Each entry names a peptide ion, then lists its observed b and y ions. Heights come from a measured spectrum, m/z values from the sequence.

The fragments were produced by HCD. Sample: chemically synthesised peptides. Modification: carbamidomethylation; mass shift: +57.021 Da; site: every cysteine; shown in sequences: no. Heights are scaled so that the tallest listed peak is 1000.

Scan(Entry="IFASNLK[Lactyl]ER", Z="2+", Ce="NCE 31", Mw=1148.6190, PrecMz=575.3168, mz_values=np.array([175.119,261.160,304.162,332.197,366.206,409.722,504.278,518.775,533.272,617.362,646.356,731.405,818.437,889.474,975.515,1036.542]), intensity_values=np.array([649,437,124,47,19,6,163,47,46,122,26,143,475,1000,3,280]), ann=["y1","b2","y2","b3","y5++","y6++","y3","y8++","b5","y4","b6","y5","y6","y7","b8","y8"])

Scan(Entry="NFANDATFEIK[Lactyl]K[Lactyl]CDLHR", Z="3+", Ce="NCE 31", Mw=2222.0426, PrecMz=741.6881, mz_values=np.array([175.119,262.119,312.178,333.156,425.262,447.199,450.721,540.289,562.226,633.263,700.320,734.310,1055.007,1100.552]), intensity_values=np.array([1000,502,143,250,91,56,52,360,57,163,21,16,66,15]), ann=["y1","b2","y2","b3","y3","b4","y6++","y4","b5","b6","y5","b7","y16++","y7"])

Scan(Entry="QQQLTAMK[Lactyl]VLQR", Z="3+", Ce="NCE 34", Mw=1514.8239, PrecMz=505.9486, mz_values=np.array([175.119,257.124,303.178,385.183,416.262,423.747,498.267,515.330,599.315,670.352,715.446,801.392,846.487,917.524,1001.508]), intensity_values=np.array([827,103,221,115,640,27,62,1000,372,89,618,112,283,88,24]), ann=["y1","b2","y2","b3","y3","y6++","b4","y4","b5","b6","y5","b7","y6","y7","b8"])

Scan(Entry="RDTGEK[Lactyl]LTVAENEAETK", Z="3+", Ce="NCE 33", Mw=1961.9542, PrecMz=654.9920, mz_values=np.array([147.113,248.160,272.135,373.183,377.203,380.185,430.204,436.727,448.240,487.251,536.785,559.247,577.283,691.326,758.368,759.363,820.368,872.447,891.405,973.495,990.474,1072.563,1091.521,1143.600,1204.606,1272.643]), intensity_values=np.array([129,199,23,36,94,292,37,54,220,369,20,372,238,265,18,863,379,408,1000,287,389,108,331,60,65,28]), ann=["y1","y2","b2","b3","y3","b6++","b4","b7++","y4","b8++","b9++","b5","y5","y6","b13++","b6","y7","b7","y8","b8","y9","b9","y10","b10","y11","b11"])

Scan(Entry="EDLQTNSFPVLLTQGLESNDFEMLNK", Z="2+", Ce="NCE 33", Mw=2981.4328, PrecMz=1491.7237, mz_values=np.array([147.113,245.077,261.156,358.161,374.240,486.219,505.280,587.267,634.323,701.310,781.391,788.342,896.418,935.411,1010.461,1097.493,1226.536,1339.620,1396.641,1524.700,1625.748,1738.832,1851.916]), intensity_values=np.array([236,597,792,438,442,543,757,351,397,145,700,274,266,312,349,1000,664,251,989,154,931,281,238]), ann=["y1","b2","y2","b3","y3","b4","y4","b5","y5","b6","y6","b7","y7","b8","y8","y9","y10","y11","y12","y13","y14","y15","y16"])

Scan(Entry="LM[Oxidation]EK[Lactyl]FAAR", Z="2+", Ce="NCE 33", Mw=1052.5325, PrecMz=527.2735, mz_values=np.array([175.119,246.156,261.127,317.193,390.169,464.262,470.731,664.378,793.420,940.456]), intensity_values=np.array([640,126,103,144,49,405,84,292,1000,183]), ann=["y1","y2","b2","y3","b3","y4","y7++","y5","y6","y7"])